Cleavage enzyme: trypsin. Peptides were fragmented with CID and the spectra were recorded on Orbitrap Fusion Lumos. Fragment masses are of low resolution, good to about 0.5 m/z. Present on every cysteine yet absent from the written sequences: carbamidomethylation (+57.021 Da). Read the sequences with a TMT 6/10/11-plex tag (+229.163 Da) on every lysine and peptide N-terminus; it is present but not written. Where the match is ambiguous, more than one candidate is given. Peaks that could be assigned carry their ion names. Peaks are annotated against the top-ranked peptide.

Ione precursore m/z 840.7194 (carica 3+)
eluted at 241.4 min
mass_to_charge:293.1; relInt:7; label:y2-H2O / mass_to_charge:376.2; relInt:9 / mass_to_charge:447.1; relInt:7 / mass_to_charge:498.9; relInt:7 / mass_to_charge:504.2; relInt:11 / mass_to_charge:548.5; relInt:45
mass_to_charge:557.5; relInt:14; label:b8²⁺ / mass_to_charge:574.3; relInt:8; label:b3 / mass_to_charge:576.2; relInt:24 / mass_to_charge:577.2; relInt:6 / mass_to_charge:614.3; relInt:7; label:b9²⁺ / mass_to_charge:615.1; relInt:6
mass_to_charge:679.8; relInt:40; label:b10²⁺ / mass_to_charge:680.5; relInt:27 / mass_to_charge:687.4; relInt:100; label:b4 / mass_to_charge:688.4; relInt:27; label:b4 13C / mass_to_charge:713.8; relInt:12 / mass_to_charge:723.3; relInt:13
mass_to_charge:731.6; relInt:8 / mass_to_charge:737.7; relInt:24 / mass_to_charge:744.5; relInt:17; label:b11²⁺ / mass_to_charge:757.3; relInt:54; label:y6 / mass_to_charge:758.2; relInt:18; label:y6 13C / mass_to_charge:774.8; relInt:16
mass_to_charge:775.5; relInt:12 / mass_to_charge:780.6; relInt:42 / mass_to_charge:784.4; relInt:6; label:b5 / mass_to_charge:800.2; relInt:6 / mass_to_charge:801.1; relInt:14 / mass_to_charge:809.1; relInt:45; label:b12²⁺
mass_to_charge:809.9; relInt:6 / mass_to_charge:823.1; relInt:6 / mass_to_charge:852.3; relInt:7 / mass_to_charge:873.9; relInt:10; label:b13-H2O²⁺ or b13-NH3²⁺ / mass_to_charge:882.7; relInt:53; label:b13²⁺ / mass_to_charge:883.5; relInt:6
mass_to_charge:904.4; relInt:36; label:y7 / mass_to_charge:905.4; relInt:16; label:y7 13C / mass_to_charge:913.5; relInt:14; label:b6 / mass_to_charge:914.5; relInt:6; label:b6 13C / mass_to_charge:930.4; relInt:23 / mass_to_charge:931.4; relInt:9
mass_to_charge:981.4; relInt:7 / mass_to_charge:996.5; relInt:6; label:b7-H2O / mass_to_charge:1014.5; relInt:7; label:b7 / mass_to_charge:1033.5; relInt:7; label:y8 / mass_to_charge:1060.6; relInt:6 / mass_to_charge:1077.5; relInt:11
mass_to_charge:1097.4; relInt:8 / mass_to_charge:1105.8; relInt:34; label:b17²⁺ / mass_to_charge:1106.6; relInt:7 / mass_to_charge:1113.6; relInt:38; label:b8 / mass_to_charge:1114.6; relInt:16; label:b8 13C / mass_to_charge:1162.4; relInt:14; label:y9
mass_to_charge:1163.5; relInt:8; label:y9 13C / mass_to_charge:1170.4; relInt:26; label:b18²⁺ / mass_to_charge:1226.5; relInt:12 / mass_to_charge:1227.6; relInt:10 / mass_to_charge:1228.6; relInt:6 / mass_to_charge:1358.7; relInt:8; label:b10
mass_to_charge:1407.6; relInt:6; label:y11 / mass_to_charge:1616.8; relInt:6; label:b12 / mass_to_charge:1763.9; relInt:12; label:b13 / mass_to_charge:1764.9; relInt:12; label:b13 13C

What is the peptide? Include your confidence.
1) ACLLPETVNMEEFPYDAEY (secure)